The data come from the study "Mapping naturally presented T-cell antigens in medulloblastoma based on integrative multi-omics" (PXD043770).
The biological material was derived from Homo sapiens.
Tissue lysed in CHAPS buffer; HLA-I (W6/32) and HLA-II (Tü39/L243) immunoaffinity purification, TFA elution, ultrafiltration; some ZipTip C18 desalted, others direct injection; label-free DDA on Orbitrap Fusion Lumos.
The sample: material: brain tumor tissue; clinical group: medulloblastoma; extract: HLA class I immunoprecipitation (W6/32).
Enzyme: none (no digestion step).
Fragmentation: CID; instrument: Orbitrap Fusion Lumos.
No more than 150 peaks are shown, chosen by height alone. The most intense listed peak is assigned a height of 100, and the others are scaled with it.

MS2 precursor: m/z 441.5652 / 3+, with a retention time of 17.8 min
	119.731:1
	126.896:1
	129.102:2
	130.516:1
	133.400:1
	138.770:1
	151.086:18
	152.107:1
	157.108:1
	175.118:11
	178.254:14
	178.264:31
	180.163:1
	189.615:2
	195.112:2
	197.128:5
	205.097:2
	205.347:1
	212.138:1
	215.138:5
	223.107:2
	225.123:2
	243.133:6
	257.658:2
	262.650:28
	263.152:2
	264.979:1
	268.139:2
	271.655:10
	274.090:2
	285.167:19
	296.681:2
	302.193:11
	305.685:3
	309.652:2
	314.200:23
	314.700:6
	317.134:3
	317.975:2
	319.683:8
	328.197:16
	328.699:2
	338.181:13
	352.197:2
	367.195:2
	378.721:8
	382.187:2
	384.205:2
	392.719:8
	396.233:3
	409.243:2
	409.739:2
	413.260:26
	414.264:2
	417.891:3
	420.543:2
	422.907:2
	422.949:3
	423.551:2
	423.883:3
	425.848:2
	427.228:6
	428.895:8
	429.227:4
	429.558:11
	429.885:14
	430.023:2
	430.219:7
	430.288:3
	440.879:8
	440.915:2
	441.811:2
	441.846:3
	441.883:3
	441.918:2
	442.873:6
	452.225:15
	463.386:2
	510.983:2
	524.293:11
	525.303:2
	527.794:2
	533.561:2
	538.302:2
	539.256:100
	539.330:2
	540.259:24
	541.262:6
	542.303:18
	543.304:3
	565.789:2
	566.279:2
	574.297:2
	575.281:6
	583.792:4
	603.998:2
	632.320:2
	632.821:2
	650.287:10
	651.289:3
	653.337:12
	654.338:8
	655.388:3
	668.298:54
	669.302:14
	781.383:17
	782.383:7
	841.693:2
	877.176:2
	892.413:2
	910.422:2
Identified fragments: 175.12 y1 +R | 338.18 y2 +Y | 452.23 y3 +N | 539.26 y4 +S | 668.30 y5 +E | 781.38 y6 +L | 910.42 y7 +E | 583.79 y9^2 +QK | 285.17 b2 +RQ | 413.26 b3 +K | 542.30 b4 +E | 271.66 b4^2 | 655.39 b5 +L | 328.20 b5^2 | 392.72 b6^2 +E | 157.11 y1-H2O | 650.29 y5-H2O | 382.19 y6-H2O^2 | 892.41 y7-H2O | 575.28 y9-NH3^2 | 268.14 b2-NH3 | 396.23 b3-NH3 | 524.29 b4-H2O | 262.65 b4-H2O^2 | 319.68 b5-NH3^2 | 384.21 b6-NH3^2 | 427.23 b7-H2O^2 | 566.28 b9-NH3^2 | 215.14 internal-EL-CO | 225.12 internal-EL-H2O | 243.13 internal-EL | 263.15 b4-H2O^2 isotope | 328.70 b5^2 isotope | 414.26 b3 isotope | 540.26 y4 isotope | 541.26 y4 2nd isotope | 543.30 b4 isotope | 651.29 y5-H2O isotope | 669.30 y5 isotope | 782.38 y6 isotope
Match: RQKELESNYR - 0.99
Modified residues: none
Elemental formula: C55H91N19O19
Error: -0.1 ppm
Bonds covered: 9 of 9
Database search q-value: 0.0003
Protein match: Protein OS-9 (OS9, Q13438)
Species: Homo sapiens
Stretches of unproven order: none